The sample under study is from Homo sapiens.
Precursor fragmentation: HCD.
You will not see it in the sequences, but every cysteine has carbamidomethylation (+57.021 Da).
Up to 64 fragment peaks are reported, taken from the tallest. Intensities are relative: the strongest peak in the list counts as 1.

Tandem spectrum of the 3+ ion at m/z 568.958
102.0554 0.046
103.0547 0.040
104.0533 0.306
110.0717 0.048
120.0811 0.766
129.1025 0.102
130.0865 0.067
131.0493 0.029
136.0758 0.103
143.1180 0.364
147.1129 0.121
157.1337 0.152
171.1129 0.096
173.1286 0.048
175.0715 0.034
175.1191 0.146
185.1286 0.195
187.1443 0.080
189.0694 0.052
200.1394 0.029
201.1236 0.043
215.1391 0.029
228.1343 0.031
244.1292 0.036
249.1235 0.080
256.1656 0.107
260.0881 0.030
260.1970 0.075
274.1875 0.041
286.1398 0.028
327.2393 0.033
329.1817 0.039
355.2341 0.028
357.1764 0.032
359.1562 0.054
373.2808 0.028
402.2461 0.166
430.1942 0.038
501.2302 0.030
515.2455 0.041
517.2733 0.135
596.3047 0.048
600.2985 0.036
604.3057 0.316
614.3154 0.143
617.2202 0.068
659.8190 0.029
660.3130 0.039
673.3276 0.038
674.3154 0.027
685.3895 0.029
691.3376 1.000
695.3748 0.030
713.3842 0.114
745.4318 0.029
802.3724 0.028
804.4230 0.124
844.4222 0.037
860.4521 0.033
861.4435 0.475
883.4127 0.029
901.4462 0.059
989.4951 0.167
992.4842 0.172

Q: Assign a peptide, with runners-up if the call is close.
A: LAAVDSGVMGISSDQVR
Probability: 99%

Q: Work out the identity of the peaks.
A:
ion	m/z
y6	691.34
y8	861.44
AV-CO internal	143.12
y5	604.31
Imm-M	104.05
b2	185.13
y9	992.48
y3	402.25
a2	157.13
y1	175.12
b7	614.32
y4	517.27
y7	804.42
b8	713.38
b3	256.17
AV internal	171.11
b10	901.45
VDSG internal	359.16
MG internal	189.07
IS-CO internal	173.13
b7-H2O	596.30
IS internal	201.12
y2	274.19
SDQV internal	430.19
y6-H2O	673.33
b9	844.42
SGV internal	244.13
SS internal	175.07
a4	327.24
AAVD internal	357.18
QV internal	228.13
b8-H2O	695.37
DSG internal	260.09
a8	685.39
QV-CO internal	200.14
b4	355.23
AVD internal	286.14
y6-NH3	674.32